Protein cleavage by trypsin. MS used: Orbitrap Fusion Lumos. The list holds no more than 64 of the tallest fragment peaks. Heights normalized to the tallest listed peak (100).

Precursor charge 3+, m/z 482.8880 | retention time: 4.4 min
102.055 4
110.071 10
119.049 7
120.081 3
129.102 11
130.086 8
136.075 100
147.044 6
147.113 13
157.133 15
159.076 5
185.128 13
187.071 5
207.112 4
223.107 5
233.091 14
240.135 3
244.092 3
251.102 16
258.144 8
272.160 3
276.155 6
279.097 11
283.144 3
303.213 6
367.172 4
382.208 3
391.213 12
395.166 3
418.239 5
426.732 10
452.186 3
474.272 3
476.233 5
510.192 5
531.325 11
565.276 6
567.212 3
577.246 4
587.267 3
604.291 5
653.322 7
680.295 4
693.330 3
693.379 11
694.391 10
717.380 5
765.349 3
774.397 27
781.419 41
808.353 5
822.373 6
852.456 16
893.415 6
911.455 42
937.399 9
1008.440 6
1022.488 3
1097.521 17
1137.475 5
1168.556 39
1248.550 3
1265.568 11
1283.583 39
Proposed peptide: YDAGEHGLQEAEK
Estimated probability: 0.99
Elemental formula: C61H91N17O24
Theoretical neutral mass: 1445.6423 Da
Explained intensity: 59%
Neutral mass: 1445.642 Da
Residues whose order the peaks leave open: G4-E5, E10-A11
Ion assignments:
immonium E: 102.055
immonium H: 110.071
y1-H2O+: 129.102
y1-NH3+: 130.086
immonium Y: 136.075
y1+: 147.113
int. DA-CO: 159.076
int. DA: 187.071
int. DAG: 244.092
a2+: 251.102
y2-H2O+: 258.144
y2+: 276.155
b2+: 279.097
int. AGEH: 395.166
y4+: 476.233
b11-H2O++: 577.246
y5-NH3+: 587.267
y5+: 604.291
y6+: 717.380
y7+: 774.397
y8+: 911.455
y9-H2O+: 1022.488
y10+: 1097.521
y11+: 1168.556
y12-H2O+: 1265.568
y12+: 1283.583